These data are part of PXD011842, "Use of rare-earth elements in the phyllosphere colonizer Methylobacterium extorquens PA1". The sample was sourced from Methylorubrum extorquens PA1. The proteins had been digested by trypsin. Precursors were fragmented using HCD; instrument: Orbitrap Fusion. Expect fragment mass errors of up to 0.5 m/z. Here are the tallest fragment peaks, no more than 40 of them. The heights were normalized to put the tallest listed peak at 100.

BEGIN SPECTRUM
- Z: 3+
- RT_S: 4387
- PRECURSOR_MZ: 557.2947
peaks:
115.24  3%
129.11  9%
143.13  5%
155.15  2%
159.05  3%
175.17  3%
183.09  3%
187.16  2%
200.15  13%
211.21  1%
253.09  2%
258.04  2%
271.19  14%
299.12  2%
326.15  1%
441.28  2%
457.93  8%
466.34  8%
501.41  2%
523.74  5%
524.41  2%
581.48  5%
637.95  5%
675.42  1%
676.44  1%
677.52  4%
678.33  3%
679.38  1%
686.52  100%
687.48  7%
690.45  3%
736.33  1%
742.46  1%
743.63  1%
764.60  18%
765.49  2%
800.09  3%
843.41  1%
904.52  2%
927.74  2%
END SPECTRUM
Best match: AAGVPLDDVMAELGRR
P(correct): 0.99
Mods: none; Theoretical neutral mass: 1668.8617 Da; Error: +0.3 ppm; Intensity explained: 74%; Bonds covered: 9 of 15; Protein: Phosphoribosyl-ATP pyrophosphatase (hisE, A0A2N9ARZ1); Residues: 86-101; Protein's organism: Methylorubrum extorquens; Neutral mass: 1668.862 Da; Stretches of unproven order: V9-R15
Labelled peaks: 686.52 = y12 2+, 764.60 = y14 2+, 271.19 = a4, 200.15 = b3, 466.34 = y8 2+, 581.48 = y10 2+, 637.95 = y11 2+, 143.13 = b2, 523.74 = y9 2+, 677.52 = y12-H2O 2+, 800.09 = y15 2+, 115.24 = a2, 175.17 = y1, 299.12 = b4